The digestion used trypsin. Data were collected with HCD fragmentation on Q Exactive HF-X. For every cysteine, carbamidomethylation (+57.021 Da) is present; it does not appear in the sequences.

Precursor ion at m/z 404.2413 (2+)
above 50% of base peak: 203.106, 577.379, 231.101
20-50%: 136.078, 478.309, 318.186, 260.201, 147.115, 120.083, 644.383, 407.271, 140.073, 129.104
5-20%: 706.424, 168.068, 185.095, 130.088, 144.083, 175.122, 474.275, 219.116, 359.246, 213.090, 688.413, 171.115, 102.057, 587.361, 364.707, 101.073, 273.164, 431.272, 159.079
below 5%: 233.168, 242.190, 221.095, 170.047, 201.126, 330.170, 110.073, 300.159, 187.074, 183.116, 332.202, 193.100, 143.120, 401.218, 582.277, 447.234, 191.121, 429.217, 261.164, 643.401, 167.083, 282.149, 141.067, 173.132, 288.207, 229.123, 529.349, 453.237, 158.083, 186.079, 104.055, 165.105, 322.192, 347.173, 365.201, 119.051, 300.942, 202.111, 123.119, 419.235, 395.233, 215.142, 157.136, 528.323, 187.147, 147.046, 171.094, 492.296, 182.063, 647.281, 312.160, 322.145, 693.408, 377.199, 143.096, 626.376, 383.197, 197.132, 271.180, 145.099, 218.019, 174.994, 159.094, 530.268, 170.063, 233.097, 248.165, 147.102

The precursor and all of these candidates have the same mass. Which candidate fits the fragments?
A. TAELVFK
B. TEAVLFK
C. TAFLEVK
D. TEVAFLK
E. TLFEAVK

Choice D (TEVAFLK). Totals of matched b and y ions: 3 for A, 5 for B, 3 for C, 8 for D and 3 for E.

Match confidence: 99%
Fragment assignments:
102.057,imm. E
120.083,imm. F
129.104,y_1-H2O
130.088,y_1-NH3
143.120,int. VA-CO
147.115,y_1
171.115,int. VA
191.121,int. AF-CO
201.126,int. EV-CO
203.106,a_2
213.090,b_2-H2O
219.116,int. AF
229.123,int. EV
231.101,b_2
233.168,int. FL-CO
242.190,y_2-H2O
260.201,y_2
261.164,int. FL
282.149,int. EVA-H2O
300.159,int. EVA
312.160,b_3-H2O
318.186,int. VAF
330.170,b_3
332.202,int. AFL
383.197,b_4-H2O
395.233,p-H2O^2
407.271,y_3
431.272,int. VAFL
447.234,int. EVAF
478.309,y_4
530.268,b_5-H2O
577.379,y_5
688.413,y_6-H2O
706.424,y_6